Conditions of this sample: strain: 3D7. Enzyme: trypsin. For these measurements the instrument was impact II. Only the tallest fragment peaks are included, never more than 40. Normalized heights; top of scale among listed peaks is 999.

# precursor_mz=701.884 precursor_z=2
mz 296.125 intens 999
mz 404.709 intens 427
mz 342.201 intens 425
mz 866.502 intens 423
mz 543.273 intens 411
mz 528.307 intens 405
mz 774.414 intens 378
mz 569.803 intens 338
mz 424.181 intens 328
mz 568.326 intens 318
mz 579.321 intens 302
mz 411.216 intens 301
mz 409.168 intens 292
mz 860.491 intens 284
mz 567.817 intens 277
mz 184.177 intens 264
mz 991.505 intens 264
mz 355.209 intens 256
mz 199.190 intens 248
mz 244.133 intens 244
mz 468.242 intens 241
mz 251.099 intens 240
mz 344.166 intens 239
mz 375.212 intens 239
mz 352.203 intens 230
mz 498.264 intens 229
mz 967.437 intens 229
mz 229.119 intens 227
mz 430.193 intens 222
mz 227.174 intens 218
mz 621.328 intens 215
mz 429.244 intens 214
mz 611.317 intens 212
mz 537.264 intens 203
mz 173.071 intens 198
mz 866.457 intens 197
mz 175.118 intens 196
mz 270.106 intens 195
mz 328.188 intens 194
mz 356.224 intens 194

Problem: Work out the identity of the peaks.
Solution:
296.125  y2
424.181  y3
537.264  y4
860.491  y7
229.119  b2
342.201  b3
543.273  b5
866.502  b8
411.216  b4-H2O
430.193  internal DLSN

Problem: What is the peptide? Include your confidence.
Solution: IDLSNPLLLQYN
Assignment confidence: 99%